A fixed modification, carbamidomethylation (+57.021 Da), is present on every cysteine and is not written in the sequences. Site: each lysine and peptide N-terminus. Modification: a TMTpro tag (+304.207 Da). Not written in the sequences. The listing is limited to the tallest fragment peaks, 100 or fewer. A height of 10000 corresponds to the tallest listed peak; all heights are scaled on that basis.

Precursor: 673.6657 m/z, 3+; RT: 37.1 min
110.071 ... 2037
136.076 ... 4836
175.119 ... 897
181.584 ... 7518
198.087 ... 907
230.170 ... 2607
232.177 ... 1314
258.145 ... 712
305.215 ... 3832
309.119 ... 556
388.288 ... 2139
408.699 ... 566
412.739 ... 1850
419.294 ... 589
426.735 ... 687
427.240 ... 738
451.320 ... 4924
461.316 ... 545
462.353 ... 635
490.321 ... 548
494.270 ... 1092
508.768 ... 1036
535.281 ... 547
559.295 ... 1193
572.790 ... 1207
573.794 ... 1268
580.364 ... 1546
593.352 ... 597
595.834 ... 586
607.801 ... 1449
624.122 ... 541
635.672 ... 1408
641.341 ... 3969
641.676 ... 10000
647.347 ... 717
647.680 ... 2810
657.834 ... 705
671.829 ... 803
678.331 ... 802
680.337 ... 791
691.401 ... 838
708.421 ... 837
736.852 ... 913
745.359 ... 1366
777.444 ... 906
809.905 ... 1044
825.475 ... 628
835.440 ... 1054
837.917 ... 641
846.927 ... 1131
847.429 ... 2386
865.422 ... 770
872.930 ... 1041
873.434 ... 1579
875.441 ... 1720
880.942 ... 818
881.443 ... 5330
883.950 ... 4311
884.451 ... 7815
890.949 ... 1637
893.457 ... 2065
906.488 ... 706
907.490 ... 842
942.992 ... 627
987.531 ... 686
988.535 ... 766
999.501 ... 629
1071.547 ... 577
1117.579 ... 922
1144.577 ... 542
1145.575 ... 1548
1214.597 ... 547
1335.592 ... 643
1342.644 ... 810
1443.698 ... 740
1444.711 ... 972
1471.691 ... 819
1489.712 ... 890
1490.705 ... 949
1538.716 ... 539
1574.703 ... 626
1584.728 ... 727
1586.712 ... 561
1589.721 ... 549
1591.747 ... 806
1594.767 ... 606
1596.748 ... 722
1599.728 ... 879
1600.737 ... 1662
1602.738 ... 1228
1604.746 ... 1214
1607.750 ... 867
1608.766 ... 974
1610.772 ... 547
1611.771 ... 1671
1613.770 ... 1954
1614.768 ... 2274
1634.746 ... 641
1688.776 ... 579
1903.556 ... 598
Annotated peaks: {"y1": 451.32, "imm. Y": 136.08, "whole tag": 305.22, "y2": 580.36, "b6^2": 572.79, "b4-NH3": 835.44, "y4-H3PO4": 777.44, "y3-NH3": 691.40, "y3": 708.42, "b4^2+i": 427.24, "y5-H3PO4": 906.49, "b4^2": 426.74, "y6-H3PO4^2": 535.28, "b1": 461.32, "b6": 1144.58}
Best candidate: RNNYYES[Phospho]QEK
Reliability: 0.90
Theoretical neutral mass: 2017.9756 Da
Mass error: -0.1 ppm
Matched intensity: 16%
Protein's organism: Plasmodium falciparum
Residues the ladder does not order: N2-Y4, Y5-E6

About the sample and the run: The sample was prepared from Plasmodium falciparum 3D7. For digestion, trypsin was used. The instrument was Orbitrap Eclipse, and the fragmentation method was HCD.